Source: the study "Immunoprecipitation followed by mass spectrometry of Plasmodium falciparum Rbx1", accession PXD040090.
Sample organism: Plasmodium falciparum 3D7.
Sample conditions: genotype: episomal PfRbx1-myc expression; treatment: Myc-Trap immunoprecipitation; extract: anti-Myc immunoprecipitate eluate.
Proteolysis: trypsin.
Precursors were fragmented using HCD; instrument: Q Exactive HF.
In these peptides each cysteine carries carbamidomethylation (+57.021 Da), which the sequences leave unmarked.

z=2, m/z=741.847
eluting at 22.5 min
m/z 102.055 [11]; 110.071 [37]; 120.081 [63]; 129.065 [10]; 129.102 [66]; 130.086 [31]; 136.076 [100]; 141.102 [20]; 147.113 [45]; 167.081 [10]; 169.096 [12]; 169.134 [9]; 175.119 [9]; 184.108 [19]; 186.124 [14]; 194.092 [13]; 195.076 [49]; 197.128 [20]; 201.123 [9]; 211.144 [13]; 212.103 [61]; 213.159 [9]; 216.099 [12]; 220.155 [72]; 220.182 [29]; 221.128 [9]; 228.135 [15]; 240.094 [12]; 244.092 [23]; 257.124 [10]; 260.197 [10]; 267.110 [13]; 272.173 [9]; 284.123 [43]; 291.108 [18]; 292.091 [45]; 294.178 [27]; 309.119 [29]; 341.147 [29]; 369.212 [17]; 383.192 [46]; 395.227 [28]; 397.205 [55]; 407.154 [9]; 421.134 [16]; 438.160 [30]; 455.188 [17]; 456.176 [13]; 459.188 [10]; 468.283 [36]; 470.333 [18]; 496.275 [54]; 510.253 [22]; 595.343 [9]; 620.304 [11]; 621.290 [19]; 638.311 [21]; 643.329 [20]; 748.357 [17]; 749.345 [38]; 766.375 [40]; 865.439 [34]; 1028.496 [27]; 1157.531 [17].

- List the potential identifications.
    NPNEYVQQDTFK - firm, 99%

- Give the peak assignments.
  102.055 (immonium E), 120.081 (immonium F), 129.102 (y1-H2O+), 130.086 (y1-NH3+), 136.076 (immonium Y), 147.113 (y1+), 184.108 (a2+), 194.092 (b2-H2O+), 195.076 (b2-NH3+), 212.103 (b2+), 216.099 (internal-NE-CO), 228.135 (internal-VQ), 244.092 (internal-NE), 257.124 (internal-QQ), 294.178 (y2+), 309.119 (b3-NH3+), 395.227 (y3+), 407.154 (internal-NEY), 438.160 (b4-NH3+), 455.188 (b4+), 510.253 (y4+), 620.304 (y5-H2O+), 621.290 (y5-NH3+), 638.311 (y5+), 748.357 (y6-H2O+), 749.345 (y6-NH3+), 766.375 (y6+), 865.439 (y7+), 1028.496 (y8+), 1157.531 (y9+)